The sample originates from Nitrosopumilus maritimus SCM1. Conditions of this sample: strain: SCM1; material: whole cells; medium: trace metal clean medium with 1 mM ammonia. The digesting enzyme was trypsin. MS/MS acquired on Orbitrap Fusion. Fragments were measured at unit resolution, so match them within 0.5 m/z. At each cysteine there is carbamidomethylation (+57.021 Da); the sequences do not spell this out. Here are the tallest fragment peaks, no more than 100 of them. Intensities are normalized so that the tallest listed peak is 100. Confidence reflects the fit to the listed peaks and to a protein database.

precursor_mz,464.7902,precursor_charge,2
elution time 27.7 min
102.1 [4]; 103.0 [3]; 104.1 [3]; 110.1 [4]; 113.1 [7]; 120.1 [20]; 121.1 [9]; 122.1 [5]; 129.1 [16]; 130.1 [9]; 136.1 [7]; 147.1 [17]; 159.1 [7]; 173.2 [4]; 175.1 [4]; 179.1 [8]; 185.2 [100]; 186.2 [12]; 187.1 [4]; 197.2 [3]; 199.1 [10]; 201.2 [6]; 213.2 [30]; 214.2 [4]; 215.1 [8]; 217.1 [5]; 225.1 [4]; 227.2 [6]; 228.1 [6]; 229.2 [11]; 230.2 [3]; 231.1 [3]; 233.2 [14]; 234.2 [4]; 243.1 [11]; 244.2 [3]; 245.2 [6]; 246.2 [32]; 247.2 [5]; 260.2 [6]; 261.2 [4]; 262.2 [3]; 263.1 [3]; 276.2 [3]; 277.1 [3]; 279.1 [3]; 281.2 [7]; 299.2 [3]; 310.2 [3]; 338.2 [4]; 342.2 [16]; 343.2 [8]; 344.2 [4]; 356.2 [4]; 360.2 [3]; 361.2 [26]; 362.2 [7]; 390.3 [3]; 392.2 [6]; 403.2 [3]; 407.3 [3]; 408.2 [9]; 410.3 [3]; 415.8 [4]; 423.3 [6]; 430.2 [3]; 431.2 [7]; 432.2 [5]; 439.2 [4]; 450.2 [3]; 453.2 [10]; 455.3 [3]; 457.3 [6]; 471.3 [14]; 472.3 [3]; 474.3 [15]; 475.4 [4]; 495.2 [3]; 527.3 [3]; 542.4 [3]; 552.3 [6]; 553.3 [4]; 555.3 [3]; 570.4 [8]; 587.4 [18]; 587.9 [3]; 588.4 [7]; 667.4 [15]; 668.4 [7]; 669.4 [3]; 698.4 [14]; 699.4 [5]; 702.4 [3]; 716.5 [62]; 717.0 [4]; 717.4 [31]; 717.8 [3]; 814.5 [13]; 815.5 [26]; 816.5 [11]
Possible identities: {"LVELIDVK": "99%"}
Modified residues: none
Chemical formula: C43H77N9O13
Monoisotopic mass: 927.5641 Da
Precursor error: +1.9 ppm
Matched intensity: 48%
Bonds covered: 7 of 7
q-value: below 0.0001
Protein match: Methyltransferase type 11 (Nmar_1722, A9A2U1)
Protein positions: 41-48
Protein's organism: Nitrosopumilus maritimus
Precursor neutral mass: 927.566 Da
Residues whose order the peaks leave open: none
Ions assigned:
129.1	y1-H2O
147.1	y1
185.2	a2
213.2	b2
229.2	y2-NH3
246.2	y2
342.2	b3
361.2	y3
362.2	y3 iso1
408.2	y7^2
455.3	b4
457.3	y4-NH3
474.3	y4
475.4	y4 iso1
570.4	y5-NH3
587.4	y5
698.4	y6-H2O
716.5	y6
815.5	y7
816.5	y7 iso1